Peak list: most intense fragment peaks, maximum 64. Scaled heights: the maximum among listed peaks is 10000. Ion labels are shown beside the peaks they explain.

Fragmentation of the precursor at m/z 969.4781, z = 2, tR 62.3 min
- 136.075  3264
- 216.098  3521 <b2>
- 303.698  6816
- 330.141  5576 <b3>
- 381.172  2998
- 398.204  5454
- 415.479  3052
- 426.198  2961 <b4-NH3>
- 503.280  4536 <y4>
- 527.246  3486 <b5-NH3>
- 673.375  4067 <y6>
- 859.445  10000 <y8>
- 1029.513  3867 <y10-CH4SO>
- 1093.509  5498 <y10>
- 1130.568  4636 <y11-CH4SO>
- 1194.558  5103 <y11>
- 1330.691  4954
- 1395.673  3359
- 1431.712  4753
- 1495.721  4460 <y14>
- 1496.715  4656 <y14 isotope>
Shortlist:
* QSNITSLTSM(+15.99)GEAVNELK [high, 90%]
Molecular formula: C79H136N22O32S | Matched intensity: 64% | From protein: Transporter substrate-binding domain-containing protein (IGS65_004040, A0AAX1K640) | Organism: Streptococcus mutans | Observed mass: 1936.942 Da | Residues whose order the peaks leave open: Q1-S2, T5-L7, S9-M10, G11-E12, A13-V14, N15-K18

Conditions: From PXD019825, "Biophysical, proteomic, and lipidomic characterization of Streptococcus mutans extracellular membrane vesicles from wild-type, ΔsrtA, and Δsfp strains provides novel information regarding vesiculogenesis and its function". Biological source: Streptococcus mutans serotype C. The sample: material: cytoplasmic membrane; medium: Terleckyj defined medium; genotype: srtA deletion. Proteolytic enzyme: trypsin. Data were collected on Q Exactive HF.